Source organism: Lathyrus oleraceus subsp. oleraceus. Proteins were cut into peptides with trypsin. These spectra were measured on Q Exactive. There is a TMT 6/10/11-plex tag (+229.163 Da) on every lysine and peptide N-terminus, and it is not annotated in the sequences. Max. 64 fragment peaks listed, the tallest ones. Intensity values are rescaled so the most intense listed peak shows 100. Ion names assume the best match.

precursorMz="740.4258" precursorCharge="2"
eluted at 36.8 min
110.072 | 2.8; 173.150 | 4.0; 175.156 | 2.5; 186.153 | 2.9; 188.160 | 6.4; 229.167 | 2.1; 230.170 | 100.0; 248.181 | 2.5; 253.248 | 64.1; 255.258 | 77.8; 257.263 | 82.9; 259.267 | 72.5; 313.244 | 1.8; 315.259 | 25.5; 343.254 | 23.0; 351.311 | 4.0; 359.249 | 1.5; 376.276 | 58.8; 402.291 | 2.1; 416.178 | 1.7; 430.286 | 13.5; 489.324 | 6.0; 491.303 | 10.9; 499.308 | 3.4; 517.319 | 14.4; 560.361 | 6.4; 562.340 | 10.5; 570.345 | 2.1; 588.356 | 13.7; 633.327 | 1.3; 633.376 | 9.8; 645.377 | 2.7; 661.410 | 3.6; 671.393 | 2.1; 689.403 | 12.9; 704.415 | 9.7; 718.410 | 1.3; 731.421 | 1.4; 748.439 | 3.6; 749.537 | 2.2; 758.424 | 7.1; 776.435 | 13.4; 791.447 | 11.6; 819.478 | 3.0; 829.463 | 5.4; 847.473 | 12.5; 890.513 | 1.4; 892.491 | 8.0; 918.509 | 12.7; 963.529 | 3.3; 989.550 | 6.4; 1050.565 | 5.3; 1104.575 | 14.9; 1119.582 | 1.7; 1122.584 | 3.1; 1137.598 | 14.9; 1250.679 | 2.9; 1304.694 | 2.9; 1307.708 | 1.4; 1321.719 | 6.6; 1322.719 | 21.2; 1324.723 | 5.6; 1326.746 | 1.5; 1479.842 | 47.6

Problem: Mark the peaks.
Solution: 230.170 -> whole tag, 315.259 -> a1, 343.254 -> b1, 359.249 -> y1-NH3, 376.276 -> y1, 402.291 -> a2, 430.286 -> b2, 489.324 -> a3, 491.303 -> y2, 499.308 -> b3-H2O, 517.319 -> b3, 560.361 -> a4, 562.340 -> y3, 570.345 -> b4-H2O, 588.356 -> b4, 633.376 -> y4, 661.410 -> a5, 671.393 -> b5-H2O, 689.403 -> b5, 704.415 -> y5, 731.421 -> precursor-H2O²⁺, 748.439 -> a6, 758.424 -> b6-H2O, 776.435 -> b6, 791.447 -> y6, 819.478 -> a7, 829.463 -> b7-H2O, 847.473 -> b7, 890.513 -> a8, 892.491 -> y7, 918.509 -> b8, 963.529 -> y8, 989.550 -> b9, 1050.565 -> y9, 1104.575 -> b10, 1119.582 -> y10-H2O, 1137.598 -> y10, 1479.842 -> precursor

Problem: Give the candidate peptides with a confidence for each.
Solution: ISSATSAAADK, 99%

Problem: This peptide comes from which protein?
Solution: Low-temperature-induced 65 kDa protein (KIW84_012911, A0A9D5BIT4, Pisum sativum), residues 734 to 744.

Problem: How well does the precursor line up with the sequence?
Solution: Calculation gives m/z 740.4246, hence an error of +1.6 ppm.

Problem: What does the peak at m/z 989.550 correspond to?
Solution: The signal at m/z 989.550 corresponds to b9, namely the first 9 residues (ISSATSAAA), charge 1+.

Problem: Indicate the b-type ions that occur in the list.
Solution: b1, b2, b3, b4, b5, b6, b7, b8, b9 and b10.